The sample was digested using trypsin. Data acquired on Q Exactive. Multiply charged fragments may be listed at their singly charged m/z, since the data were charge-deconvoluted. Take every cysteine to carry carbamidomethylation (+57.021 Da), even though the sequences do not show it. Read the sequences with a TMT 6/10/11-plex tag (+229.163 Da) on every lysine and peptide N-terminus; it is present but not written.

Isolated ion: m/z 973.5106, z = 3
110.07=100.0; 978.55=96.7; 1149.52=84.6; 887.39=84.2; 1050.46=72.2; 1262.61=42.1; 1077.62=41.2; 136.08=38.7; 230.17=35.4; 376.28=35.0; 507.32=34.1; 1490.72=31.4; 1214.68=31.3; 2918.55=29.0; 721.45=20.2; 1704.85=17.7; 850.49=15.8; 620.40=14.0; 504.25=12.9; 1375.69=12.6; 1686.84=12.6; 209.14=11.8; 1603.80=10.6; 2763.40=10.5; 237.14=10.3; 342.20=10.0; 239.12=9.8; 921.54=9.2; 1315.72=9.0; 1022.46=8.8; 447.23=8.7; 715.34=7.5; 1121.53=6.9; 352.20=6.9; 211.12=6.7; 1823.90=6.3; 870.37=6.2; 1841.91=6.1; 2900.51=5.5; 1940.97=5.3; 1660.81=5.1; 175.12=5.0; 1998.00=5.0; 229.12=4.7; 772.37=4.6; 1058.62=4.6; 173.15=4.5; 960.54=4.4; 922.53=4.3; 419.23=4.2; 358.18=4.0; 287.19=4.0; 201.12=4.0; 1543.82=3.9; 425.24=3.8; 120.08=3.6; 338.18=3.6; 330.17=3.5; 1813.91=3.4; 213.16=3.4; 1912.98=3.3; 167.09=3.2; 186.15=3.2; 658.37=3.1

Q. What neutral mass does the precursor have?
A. Mass (neutral) 2917.510 Da, computed as (m/z − 1.00728) × 3.

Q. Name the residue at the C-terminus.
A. Lysine (K).

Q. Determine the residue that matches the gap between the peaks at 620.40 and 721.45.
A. It works out to 101.05, which fits threonine (T) (residue mass 101.05).

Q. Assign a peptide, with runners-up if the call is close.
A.
1. GCGPNGDYVLLDLTHVGAETIMK	99%

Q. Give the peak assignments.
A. 110.07 (H immonium), 136.08 (Y immonium), 201.12 (int LD-CO), 209.14 (int HV-CO), 211.12 (int TH-CO), 213.16 (int VL), 229.12 (int LD), 230.17 (tag ion), 237.14 (int HV), 239.12 (int TH), 287.19 (b1), 330.17 (int DLT), 338.18 (int THV), 342.20 (int LLD), 352.20 (int LTH), 376.28 (y1), 419.23 (a2), 447.23 (b2), 504.25 (b3), 507.32 (y2), 620.40 (y3), 658.37 (y10^2), 715.34 (b5), 721.45 (y4), 772.37 (b6), 850.49 (y5), 870.37 (b7-NH3), 887.39 (b7), 921.54 (y6), 960.54 (y7-H2O), 978.55 (y7), 1022.46 (a8), 1050.46 (b8), 1077.62 (y8), 1121.53 (a9), 1149.52 (b9), 1214.68 (y9), 1262.61 (b10), 1315.72 (y10), 1375.69 (b11), 1490.72 (b12), 1603.80 (b13), 1686.84 (b14-H2O), 1704.85 (b14), 1813.91 (a15), 1823.90 (b15-H2O), 1841.91 (b15), 1912.98 (a16), 1940.97 (b16), 1998.00 (b17)

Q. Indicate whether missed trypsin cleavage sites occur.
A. Missed sites: 0.

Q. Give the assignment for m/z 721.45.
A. The ion at m/z 721.45 is y4, corresponding to the last 4 residues (TIMK), charge 1+.